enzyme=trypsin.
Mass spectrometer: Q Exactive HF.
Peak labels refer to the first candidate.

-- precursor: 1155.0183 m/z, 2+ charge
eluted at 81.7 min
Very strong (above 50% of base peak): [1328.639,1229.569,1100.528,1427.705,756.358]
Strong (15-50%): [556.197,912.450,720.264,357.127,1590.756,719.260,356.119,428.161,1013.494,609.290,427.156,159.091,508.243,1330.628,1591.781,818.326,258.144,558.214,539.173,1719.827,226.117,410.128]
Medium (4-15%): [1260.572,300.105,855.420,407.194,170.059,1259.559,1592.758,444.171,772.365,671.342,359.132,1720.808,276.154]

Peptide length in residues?
It has 21 residues.

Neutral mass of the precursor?
The m/z less the proton mass (1.00728), all multiplied by 2, is 2308.022 Da.

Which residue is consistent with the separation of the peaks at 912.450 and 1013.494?
Gap of 101.044 observed, consistent with residue mass 101.048 for threonine (T).

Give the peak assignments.
ion	m/z
y2	276.154
y3	407.194
y4	508.243
y5	609.290
y6	756.358
y7	855.420
y8	912.450
y9	1013.494
y10	1100.528
y11	1229.569
b3	359.132
y2-H2O	258.144
imm(W)	159.091

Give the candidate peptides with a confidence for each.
{"WGDAGAEYVMESTGVFTTMEK": 0.85, "WGDAGAEYMVESTGVFTTMEK": 0.05}

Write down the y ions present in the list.
y2, y3, y4, y5, y6, y7, y8, y9, y10 and y11.

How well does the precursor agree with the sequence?
Theoretical m/z 1155.0087; mass error +8.3 ppm.